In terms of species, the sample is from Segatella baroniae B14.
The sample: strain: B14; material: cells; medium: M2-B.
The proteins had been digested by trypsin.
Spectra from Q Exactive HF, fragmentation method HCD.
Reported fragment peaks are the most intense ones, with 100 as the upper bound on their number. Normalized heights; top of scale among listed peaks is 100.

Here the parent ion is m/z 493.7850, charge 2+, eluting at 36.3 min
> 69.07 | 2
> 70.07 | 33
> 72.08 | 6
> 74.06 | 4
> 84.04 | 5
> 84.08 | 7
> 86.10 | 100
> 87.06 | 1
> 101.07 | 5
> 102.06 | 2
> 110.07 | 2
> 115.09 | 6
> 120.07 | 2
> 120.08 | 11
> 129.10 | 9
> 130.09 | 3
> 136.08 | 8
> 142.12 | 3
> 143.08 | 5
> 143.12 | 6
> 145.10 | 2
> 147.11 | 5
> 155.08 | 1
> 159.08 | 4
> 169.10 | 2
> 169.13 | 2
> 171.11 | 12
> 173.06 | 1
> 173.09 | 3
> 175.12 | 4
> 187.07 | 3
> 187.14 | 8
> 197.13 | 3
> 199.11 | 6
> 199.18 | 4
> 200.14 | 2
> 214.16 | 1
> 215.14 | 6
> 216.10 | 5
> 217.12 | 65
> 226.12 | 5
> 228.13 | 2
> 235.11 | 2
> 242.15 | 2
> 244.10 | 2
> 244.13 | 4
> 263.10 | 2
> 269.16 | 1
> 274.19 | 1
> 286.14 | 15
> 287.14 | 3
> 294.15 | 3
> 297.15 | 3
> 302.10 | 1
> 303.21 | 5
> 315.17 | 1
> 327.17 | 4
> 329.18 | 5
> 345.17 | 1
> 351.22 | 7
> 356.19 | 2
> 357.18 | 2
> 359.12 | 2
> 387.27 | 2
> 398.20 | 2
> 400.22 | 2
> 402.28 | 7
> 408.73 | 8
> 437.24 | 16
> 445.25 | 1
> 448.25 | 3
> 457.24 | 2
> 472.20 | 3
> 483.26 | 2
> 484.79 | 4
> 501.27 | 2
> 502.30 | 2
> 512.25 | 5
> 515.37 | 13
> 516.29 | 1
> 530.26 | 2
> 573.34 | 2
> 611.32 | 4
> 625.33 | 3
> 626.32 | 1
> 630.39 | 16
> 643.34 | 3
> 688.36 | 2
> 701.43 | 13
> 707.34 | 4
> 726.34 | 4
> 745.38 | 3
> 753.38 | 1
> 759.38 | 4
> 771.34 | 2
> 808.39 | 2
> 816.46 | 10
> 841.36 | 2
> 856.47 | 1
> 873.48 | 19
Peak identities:
m/z 147.11: y1 +K
m/z 303.21: y2 +R
m/z 402.28: y3 +V
m/z 515.37: y4 +L
m/z 630.39: y5 +D
m/z 701.43: y6 +A
m/z 351.22: y6^2
m/z 816.46: y7 +D
m/z 408.73: y7^2
m/z 873.48: y8 +G
m/z 437.24: y8^2
m/z 171.11: b2 +LG
m/z 286.14: b3 +D
m/z 357.18: b4 +A
m/z 472.20: b5 +D
m/z 129.10: y1-H2O
m/z 130.09: y1-NH3
m/z 400.22: y7-NH3^2
m/z 143.12: a2
m/z 329.18: a4
m/z 159.08: internal-DA-CO
m/z 173.06: internal-GD
m/z 187.07: internal-DA
m/z 302.10: internal-DAD
m/z 359.12: internal-GDAD
m/z 72.08: immonium V
m/z 84.08: immonium K-NH3
m/z 86.10: immonium L/I
Peptide: LGDADLVRK
Conf.: 99%
Elemental formula: C42H75N13O14; Theoretical neutral mass: 985.5556 Da; Mass error: -0.2 ppm; Bonds covered: 8 of 8; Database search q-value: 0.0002; Measured neutral mass: 985.555 Da; Order not fixed by the main ion series: none